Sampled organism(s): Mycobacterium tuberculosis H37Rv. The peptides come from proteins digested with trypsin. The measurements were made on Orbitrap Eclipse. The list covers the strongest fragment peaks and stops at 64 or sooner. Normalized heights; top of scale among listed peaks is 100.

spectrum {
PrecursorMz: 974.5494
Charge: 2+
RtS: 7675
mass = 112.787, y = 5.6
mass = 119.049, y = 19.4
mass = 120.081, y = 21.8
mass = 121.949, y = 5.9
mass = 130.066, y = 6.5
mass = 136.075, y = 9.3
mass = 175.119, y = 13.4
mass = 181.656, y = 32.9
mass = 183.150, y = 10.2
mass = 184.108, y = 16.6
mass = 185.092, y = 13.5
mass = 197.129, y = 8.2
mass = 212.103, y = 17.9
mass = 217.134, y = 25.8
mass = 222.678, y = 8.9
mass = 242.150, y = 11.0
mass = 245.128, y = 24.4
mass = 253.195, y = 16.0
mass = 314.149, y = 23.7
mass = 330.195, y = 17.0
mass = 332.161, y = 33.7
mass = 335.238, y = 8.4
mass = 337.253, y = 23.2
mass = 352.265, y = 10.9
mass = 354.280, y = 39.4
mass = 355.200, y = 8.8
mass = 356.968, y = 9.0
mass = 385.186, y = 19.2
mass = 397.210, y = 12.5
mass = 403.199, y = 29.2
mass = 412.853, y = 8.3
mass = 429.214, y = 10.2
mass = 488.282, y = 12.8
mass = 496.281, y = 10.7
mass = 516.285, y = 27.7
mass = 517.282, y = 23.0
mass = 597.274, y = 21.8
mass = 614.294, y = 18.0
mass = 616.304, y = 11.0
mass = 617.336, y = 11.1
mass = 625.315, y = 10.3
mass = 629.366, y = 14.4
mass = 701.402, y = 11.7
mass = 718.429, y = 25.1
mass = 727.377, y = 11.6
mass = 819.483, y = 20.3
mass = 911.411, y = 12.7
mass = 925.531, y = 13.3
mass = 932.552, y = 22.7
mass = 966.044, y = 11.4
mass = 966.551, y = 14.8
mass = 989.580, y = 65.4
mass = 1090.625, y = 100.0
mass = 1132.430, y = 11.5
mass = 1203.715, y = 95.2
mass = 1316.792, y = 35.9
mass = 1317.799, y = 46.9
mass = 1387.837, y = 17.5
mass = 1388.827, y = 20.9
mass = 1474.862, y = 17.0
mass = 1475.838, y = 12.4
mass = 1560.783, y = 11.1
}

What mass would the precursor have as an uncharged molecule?
Neutral mass = 2 × (m/z − 1.00728) = 1947.084 Da.

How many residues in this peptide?
18 residues.

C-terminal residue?
Arginine, written R.

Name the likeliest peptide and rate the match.
QTPFSAIITGLTPFLVSR [0.99]

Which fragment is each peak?
y1 +R 175.119, y6 718.429, y7 +T 819.483, y8 +L 932.552, y9 +G 989.580, y10 +T 1090.625, y11 +I 1203.715, y12 +I 1316.792, y13 +A 1387.837, y14 +S 1474.862, y2-NH3 245.128, y6-NH3 701.402, b2-H2O 212.103, b6-H2O 614.294, b7-H2O 727.377, prec-NH3²⁺ 966.044, internal PFS-H2O 314.149, internal PFS 332.161, internal PFSA 403.199, internal PFSAI 516.285, internal PFSAII 629.366, Imm-F 120.081, prec-NH3²⁺ M+1 966.551, y12 M+1 1317.799

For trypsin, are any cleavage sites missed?
Zero.

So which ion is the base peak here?
At m/z 1090.625: y10, corresponding to the last 10 residues (TGLTPFLVSR), charge 1+.

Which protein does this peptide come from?
Pup deamidase/depupylase (dop, P9WNU9), residues 164 to 181.

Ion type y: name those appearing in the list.
y1, y6, y7, y8, y9, y10, y11, y12, y13 and y14.